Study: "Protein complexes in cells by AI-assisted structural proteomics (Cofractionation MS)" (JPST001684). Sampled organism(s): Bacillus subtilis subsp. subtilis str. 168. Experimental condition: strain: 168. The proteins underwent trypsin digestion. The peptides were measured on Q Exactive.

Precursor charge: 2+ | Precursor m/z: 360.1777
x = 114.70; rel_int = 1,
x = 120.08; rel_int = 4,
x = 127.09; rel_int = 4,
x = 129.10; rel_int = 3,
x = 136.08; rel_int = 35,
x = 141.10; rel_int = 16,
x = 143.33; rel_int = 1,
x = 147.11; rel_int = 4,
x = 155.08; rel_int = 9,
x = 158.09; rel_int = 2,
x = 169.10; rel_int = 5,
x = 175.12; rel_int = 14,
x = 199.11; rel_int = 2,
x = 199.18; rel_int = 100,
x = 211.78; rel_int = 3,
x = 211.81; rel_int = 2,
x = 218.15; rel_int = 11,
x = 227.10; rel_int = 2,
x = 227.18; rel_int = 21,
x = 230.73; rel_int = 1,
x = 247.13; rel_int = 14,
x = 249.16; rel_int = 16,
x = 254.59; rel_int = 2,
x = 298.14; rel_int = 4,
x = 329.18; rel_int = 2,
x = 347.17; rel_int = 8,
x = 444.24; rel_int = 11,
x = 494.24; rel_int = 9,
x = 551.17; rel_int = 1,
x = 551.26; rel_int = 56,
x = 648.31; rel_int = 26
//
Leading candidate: APGFGDR (0.95)
Modified residues: none
Chemical formula: C31H46N10O10
Intensity explained: 35%
Cleavages seen: 5 of 6
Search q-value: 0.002
Organism: Bacillus subtilis
Precursor neutral mass: 718.341 Da
Assigned peaks:
y(1): 175.12
y(3): 347.17
y(4): 494.24
y(5): 551.26
y(6): 648.31
b(2): 169.10
y(1)-NH3: 158.09
a(2): 141.10
immonium F: 120.08